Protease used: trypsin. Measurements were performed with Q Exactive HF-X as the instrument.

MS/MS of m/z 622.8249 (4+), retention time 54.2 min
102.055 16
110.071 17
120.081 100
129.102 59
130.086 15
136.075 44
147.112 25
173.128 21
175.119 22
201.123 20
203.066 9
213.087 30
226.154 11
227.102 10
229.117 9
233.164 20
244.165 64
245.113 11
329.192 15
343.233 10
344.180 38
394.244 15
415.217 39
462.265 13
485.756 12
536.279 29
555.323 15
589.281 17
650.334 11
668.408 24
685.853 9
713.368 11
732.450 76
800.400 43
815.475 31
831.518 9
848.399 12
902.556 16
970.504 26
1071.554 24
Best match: LGIRDIFTSDADLTGISNHSSIR
Estimated confidence: almost certain, 99%
Monoisotopic mass: 2487.2718 Da
Error: -0.5 ppm
Share of listed intensity explained: 39%
Cleavages seen: 11 of 22
Order not fixed by the main ion series: L1-D5, T8-D10, D12-L13, G15-I16, N18-H19, S20-I22
Fragment annotation:
110.07 → Imm-H
120.08 → Imm-F
175.12 → y1
462.27 → y4
485.76 → y9++
536.28 → y10++
555.32 → b5
650.33 → y12++
668.41 → b6
685.85 → y13++
713.37 → y6
800.40 → y7
815.48 → b7
970.50 → y9
1071.55 → y10